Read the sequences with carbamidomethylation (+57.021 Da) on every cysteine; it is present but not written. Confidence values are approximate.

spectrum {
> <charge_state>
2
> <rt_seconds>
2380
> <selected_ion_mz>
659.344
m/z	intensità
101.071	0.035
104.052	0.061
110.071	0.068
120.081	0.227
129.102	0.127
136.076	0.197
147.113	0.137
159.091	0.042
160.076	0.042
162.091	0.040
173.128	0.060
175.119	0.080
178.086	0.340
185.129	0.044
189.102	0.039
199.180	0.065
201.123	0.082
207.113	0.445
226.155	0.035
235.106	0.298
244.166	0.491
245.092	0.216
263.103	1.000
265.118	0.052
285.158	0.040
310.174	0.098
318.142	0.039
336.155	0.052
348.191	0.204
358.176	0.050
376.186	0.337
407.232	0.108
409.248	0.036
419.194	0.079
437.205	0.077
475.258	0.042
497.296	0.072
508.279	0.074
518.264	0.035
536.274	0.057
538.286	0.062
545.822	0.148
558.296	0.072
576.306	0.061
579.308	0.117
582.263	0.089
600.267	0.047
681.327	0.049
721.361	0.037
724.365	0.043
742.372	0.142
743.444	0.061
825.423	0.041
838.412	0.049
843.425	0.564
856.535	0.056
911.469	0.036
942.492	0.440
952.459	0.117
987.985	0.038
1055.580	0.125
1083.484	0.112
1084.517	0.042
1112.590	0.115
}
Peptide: (+42.01)-YGLVTYATYPK (0.90)
Modified residues: acetylation on the N-terminus | Monoisotopic mass: 1316.6653 Da | Bonds covered: 10 of 10 | From protein: Complement factor B (CFB, P00751) | Residues: 309-319 | Taxon: Homo sapiens | Measured neutral mass: 1316.673 Da
Labelled peaks:
129.102  y(1)-H2O
136.076  imm. Y
147.113  y(1)
173.128  VT-CO internal
178.086  a(1)
201.123  VT internal
226.155  y(2)-H2O
235.106  a(2)
244.166  y(2)
245.092  b(2)-H2O
263.103  b(2)
265.118  TY internal
318.142  TYA-H2O internal
336.155  TYA internal
348.191  a(3)
358.176  b(3)-H2O
376.186  b(3)
407.232  y(3)
437.205  TYAT internal
475.258  b(4)
508.279  y(4)
558.296  b(5)-H2O
576.306  b(5)
579.308  y(5)
721.361  b(6)-H2O
724.365  y(6)-H2O
742.372  y(6)
825.423  y(7)-H2O
843.425  y(7)
911.469  b(8)
942.492  y(8)
1055.580  y(9)
1112.590  y(10)

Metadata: The sample was obtained from Homo sapiens. enzyme=trypsin. Fragmentation by HCD.